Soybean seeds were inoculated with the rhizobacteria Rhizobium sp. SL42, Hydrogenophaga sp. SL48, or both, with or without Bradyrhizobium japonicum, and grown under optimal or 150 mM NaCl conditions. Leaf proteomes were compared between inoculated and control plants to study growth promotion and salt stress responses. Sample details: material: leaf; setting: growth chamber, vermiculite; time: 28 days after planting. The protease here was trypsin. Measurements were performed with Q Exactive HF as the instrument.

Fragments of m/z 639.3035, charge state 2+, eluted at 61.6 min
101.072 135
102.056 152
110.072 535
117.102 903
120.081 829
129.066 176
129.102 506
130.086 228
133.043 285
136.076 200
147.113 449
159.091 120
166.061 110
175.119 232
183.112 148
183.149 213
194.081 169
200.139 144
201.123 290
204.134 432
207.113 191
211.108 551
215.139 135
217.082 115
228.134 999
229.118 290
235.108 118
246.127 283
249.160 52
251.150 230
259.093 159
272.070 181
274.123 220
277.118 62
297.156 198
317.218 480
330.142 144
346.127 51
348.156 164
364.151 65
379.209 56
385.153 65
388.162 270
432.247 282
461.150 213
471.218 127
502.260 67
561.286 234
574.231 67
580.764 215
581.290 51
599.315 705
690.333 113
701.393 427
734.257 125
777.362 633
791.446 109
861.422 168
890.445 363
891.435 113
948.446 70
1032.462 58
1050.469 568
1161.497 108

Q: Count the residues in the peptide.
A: Its length is 11 residues.

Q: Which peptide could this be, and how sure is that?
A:
  VQC[+57.0215]LSEEDLGK, probability 0.99

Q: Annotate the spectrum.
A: 101.072 -> imm Q, 102.056 -> imm E, 129.102 -> y1-18, 130.086 -> y1-17, 133.043 -> imm C(cam), 147.113 -> y1, 200.139 -> a2, 204.134 -> y2, 211.108 -> b2-17, 228.134 -> b2, 317.218 -> y3, 346.127 -> int SEE, 388.162 -> b3, 432.247 -> y4, 461.150 -> int SEED, 561.286 -> y5, 580.764 -> y10-18^2+, 690.333 -> y6, 777.362 -> y7, 890.445 -> y8, 1032.462 -> y9-18, 1050.469 -> y9, 1161.497 -> y10-17

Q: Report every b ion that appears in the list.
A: b2 and b3.